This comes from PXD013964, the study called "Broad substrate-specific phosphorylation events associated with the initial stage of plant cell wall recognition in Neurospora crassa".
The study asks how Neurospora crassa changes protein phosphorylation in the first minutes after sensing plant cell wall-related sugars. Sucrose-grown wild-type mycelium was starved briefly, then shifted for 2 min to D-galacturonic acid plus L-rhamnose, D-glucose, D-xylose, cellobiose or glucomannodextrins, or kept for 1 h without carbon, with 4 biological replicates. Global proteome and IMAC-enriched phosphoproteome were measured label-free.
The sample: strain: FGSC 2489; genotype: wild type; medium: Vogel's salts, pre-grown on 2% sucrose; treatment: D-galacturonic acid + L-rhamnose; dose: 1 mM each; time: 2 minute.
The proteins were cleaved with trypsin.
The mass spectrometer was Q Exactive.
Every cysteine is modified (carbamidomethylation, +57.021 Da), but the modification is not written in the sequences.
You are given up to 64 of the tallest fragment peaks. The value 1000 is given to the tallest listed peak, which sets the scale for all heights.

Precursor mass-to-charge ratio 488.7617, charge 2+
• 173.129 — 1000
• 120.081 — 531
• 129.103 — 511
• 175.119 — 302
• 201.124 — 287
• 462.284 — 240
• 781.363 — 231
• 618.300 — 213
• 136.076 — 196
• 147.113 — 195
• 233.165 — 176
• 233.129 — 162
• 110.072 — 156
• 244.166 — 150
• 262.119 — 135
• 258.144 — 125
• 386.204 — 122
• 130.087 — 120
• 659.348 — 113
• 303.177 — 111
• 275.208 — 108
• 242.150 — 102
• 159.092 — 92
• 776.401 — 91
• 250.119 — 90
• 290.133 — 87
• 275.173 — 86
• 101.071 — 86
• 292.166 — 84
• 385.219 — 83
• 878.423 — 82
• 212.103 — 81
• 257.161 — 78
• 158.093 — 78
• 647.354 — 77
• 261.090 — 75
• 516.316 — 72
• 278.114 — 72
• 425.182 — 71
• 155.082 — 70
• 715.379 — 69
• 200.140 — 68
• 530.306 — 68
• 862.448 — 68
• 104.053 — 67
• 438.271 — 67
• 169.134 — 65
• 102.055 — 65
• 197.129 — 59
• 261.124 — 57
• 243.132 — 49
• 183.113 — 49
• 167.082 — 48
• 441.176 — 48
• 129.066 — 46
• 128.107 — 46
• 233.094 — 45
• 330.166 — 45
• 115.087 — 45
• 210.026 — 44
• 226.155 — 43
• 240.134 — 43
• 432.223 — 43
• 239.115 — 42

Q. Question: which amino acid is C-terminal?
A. It is lysine (K).

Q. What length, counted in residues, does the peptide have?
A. A total of 8 residues.

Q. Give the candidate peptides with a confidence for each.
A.
  SLEMLQQK (confidence 99%)

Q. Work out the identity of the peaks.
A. 147.113: y_1 | 275.173: y_2 | 516.316: y_4 | 647.354: y_5 | 776.401: y_6 | 201.124: b_2 | 330.166: b_3 | 129.103: y_1-18 | 130.087: y_1-17 | 257.161: y_2-18 | 258.144: y_2-17 | 385.219: y_3-18 | 386.204: y_3-17 | 183.113: b_2-18 | 173.129: a_2 | 101.071: imm. Q | 102.055: imm. E | 104.053: imm. M

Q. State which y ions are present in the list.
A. y1, y2, y4, y5 and y6.

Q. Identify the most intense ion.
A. The m/z 173.129 peak is a_2, meaning the first 2 residues (SL), charge 1+, minus CO.

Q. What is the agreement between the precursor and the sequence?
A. Calculated m/z 488.7602 implies an error of +3.0 ppm.